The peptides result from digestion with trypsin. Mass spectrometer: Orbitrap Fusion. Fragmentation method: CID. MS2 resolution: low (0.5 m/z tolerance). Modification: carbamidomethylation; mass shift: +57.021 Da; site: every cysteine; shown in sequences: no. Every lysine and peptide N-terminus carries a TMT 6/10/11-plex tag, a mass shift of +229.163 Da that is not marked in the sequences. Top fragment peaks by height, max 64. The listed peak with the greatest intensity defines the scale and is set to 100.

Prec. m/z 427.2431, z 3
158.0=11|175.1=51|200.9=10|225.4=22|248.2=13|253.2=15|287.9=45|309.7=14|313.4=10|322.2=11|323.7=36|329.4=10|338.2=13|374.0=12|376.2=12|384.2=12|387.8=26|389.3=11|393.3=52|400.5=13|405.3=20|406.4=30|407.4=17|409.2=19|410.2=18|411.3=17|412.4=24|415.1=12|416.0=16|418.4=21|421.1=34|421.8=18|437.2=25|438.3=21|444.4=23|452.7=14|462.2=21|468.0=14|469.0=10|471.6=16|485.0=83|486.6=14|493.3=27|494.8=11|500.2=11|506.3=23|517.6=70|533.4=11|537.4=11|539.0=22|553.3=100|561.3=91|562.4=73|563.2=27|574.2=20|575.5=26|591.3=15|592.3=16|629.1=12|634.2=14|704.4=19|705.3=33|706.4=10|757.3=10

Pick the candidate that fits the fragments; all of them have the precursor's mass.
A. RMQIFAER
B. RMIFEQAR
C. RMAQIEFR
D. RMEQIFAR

D, i.e. RMEQIFAR. Count of matched b and y ions: 4 for A, 5 for B, 5 for C and 10 for D.

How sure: 0.98
Ion assignments:
175.1	y1
393.3	y3
506.3	y4
323.7	b3^2+
387.8	b4^2+
444.4	b5^2+
553.3	b7^2+
517.6	b6^2+ or b2